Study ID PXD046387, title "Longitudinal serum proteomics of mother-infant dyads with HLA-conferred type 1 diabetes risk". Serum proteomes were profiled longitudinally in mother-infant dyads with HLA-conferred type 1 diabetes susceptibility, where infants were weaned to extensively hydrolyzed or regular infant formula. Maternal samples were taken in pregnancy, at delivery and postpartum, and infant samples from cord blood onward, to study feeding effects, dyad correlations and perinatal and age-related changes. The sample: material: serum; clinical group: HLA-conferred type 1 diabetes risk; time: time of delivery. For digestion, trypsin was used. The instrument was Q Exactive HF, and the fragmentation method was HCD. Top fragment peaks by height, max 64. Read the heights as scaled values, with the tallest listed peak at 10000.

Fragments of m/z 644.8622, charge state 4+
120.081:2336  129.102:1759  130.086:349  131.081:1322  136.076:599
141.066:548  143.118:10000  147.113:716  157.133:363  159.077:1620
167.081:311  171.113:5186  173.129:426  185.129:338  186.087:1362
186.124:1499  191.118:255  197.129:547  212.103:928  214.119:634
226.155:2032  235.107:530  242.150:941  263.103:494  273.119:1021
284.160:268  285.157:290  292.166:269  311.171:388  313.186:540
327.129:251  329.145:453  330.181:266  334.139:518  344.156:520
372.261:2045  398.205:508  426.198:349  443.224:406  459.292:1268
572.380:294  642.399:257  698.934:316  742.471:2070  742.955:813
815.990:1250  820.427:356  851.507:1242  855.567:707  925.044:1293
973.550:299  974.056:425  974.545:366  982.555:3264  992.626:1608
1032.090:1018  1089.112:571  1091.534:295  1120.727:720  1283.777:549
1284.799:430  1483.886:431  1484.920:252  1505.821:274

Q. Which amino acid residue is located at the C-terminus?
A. Lysine, K.

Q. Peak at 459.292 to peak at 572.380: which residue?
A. Gap 113.088: leucine or isoleucine (L/I), residue mass 113.084.

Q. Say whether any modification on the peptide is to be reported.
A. Modifications to report: none.

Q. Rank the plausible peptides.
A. GLASANVDFAFSLYKHLVALSPKK
How sure: 0.99

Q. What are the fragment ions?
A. 147.113 y1, 372.261 y3, 459.292 y4, 572.380 y5, 855.567 y8, 992.626 y9, 1120.727 y10, 1283.777 y11, 642.399 y11(2+), 698.934 y12(2+), 1483.886 y13, 815.990 y14(2+), 851.507 y15(2+), 925.044 y16(2+), 982.555 y17(2+), 1032.090 y18(2+), 1089.112 y19(2+), 171.113 b2, 242.150 b3, 129.102 y1-H2O, 130.086 y1-NH3, 973.550 y17-H2O(2+), 311.171 b4-H2O, 143.118 a2, 131.081 internal AS-CO, 141.066 internal AS-H2O, 157.133 internal LA-CO, 159.077 internal AS, 185.129 internal LA, 186.087 internal AN, 186.124 internal NV-CO, 214.119 internal NV, 226.155 internal PK, 235.107 internal FS, 263.103 internal DF, 273.119 internal SAN, 285.157 internal ANV, 292.166 internal YK, 313.186 internal SPK, 329.145 internal NVD, 334.139 internal DFA, 344.156 internal ASAN, 120.081 imm(F), 136.076 imm(Y), 974.056 y17-H2O(2+)+i

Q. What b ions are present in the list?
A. b2 and b3.